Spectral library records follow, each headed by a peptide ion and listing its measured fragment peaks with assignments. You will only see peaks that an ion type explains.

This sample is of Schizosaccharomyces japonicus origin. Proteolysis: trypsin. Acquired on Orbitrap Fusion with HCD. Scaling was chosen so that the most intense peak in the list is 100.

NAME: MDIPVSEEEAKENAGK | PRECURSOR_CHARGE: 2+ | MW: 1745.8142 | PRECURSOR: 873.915
247.074;9 "b2"
360.158;4 "b3"
389.215;4 "y4"
457.211;3 "b4"
596.280;4 "y11++"
685.329;8 "y13-H2O++"
694.339;100 "y13++"
717.387;4 "y7"
750.882;17 "y14++"
975.473;7 "y9"
1104.517;7 "y10"
1191.550;13 "y11"
1290.628;4 "y12"
1387.666;11 "y13"
Estimated probability: 99%

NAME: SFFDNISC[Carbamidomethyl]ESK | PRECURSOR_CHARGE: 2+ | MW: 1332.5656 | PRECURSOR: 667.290
120.080;22 "immonium F"
147.112;2 "y1"
207.112;72 "a2"
230.078;2 "DN internal"
234.144;8 "y2"
235.107;28 "b2"
248.069;2 "SC[Carbamidomethyl] internal"
263.102;5 "FD internal"
267.148;3 "FF-CO internal"
295.141;1 "FF internal"
345.176;5 "y3-H2O"
363.187;5 "y3"
364.169;1 "b3-H2O"
377.146;7 "FDN internal"
382.175;3 "b3"
479.189;3 "b4-H2O"
497.203;4 "b4"
523.218;18 "y4"
541.727;2 "y9-NH3++"
550.239;6 "y9++"
594.219;8 "b5-NH3"
610.250;100 "y5"
658.283;2 "p-H2O++"
658.780;2 "p-NH3++"
707.304;3 "b6-NH3"
723.333;26 "y6"
820.345;4 "y7-NH3"
837.376;48 "y7"
934.395;4 "y8-H2O"
935.379;7 "y8-NH3"
952.403;85 "y8"
1081.461;5 "y9-H2O"
1082.448;7 "y9-NH3"
1099.470;97 "y9"
Estimated probability: 99%